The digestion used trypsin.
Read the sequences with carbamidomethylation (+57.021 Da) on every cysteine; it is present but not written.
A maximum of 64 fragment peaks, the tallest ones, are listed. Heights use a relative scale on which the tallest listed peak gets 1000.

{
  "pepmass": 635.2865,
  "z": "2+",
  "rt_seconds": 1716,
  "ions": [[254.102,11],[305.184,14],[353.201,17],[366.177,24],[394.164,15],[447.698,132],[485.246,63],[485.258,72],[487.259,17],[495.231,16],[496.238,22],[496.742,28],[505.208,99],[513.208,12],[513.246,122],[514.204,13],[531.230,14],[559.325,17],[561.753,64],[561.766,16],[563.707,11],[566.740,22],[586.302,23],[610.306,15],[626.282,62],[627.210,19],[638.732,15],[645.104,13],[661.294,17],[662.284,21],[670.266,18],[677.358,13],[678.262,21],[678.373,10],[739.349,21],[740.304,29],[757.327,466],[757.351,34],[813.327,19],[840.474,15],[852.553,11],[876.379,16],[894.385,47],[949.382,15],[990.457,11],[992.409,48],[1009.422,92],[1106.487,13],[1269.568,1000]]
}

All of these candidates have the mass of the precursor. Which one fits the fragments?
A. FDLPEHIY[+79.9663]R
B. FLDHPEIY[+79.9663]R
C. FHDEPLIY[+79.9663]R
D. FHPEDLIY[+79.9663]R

B - FLDHPEIY[+79.9663]R. Matched b and y ion counts: 5 for A, 10 for B, 3 for C and 3 for D.

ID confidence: 0.99
Interpreted peaks: 366.177 int. LDH | 447.698 y6++ | 495.231 b4-H2O | 505.208 y7++ | 513.246 b4 | 514.204 y3-NH3 | 531.230 y3 | 561.753 y8++ | 586.302 precursor-H3PO4++ | 610.306 b5 | 626.282 precursor-H2O++ | 739.349 b6 | 740.304 y5-NH3 | 757.327 y5 | 876.379 y6-H2O | 894.385 y6 | 1009.422 y7 | 1269.568 precursor